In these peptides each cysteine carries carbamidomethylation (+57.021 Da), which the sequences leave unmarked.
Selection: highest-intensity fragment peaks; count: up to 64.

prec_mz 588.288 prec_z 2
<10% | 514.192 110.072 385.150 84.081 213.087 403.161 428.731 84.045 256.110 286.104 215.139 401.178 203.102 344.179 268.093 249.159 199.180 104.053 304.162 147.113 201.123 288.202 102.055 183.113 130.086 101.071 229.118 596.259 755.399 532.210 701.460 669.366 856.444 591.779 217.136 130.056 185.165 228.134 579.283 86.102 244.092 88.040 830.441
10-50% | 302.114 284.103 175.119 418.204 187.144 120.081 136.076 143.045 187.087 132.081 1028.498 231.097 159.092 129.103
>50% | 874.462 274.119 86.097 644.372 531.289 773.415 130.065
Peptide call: DWTEIINER [high]
Theoretical neutral mass: 1174.5619 Da | Share of listed intensity explained: 68% | Cleavages seen: 7 of 8 | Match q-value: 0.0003 | From protein: S-methyl-5'-thioadenosine phosphorylase (v1g214799, A7SN31) | Residues: 258-266 | Taxon: Nematostella vectensis
Labelled peaks: 175.119 = y1 | 304.162 = y2 | 418.204 = y3 | 531.289 = y4 | 644.372 = y5 | 773.415 = y6 | 874.462 = y7 | 302.114 = b2 | 403.161 = b3 | 401.178 = y3-NH3 | 755.399 = y6-H2O | 856.444 = y7-H2O | 428.731 = y7-H2O²⁺ | 284.103 = b2-H2O | 385.150 = b3-H2O | 514.192 = b4-H2O | 88.040 = a1 | 274.119 = a2 | 579.283 = prec-H2O²⁺ | 203.102 = internal-TE-CO | 213.087 = internal-TE-H2O | 228.134 = internal-IN | 231.097 = internal-TE | 244.092 = internal-NE | 344.179 = internal-TEI | 84.045 = imm E-H2O | 86.097 = imm L/I | 102.055 = imm E | 159.092 = imm W

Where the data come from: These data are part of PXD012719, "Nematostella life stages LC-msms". Sample organism: Nematostella vectensis. The protease here was trypsin. Spectra were acquired on Q Exactive. The peak lists were processed by MaxQuant, which moves fragments of known charge to their 1+ m/z.